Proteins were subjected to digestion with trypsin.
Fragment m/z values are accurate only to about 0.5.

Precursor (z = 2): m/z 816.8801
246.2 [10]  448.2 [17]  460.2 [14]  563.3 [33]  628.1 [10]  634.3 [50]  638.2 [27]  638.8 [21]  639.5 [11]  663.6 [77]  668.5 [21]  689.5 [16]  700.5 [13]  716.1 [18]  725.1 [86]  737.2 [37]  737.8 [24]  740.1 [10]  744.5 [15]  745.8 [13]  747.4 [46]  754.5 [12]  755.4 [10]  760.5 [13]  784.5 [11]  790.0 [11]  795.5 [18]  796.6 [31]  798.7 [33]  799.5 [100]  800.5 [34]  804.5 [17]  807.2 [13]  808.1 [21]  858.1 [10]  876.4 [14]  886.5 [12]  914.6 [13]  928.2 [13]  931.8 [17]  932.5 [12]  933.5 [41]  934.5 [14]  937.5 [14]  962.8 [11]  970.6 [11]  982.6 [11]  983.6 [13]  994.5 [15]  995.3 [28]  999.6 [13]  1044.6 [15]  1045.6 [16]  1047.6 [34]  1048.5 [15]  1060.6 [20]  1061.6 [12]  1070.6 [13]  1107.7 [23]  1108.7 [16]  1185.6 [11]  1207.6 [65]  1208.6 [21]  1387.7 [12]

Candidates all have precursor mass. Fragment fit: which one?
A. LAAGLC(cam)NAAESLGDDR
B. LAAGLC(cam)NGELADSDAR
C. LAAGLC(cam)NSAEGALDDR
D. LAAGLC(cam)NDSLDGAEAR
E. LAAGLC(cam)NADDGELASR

(B)
The matched b and y ions number 7 for A, 18 for B, 9 for C, 9 for D and 9 for E.

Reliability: 0.99
Matched peaks: 246.2 (y2), 448.2 (y4), 563.3 (y5), 634.3 (y6), 689.5 (y13++), 700.5 (b7), 725.1 (y14++), 747.4 (y7), 760.5 (y15++), 808.1 (prec-H2O++), 876.4 (y8), 886.5 (b9), 933.5 (y9), 934.5 (y9 iso1), 982.6 (b10-NH3), 999.6 (b10), 1047.6 (y10), 1048.5 (y10 iso1), 1070.6 (b11), 1185.6 (b12), 1207.6 (y11), 1208.6 (y11 iso1), 1387.7 (b14)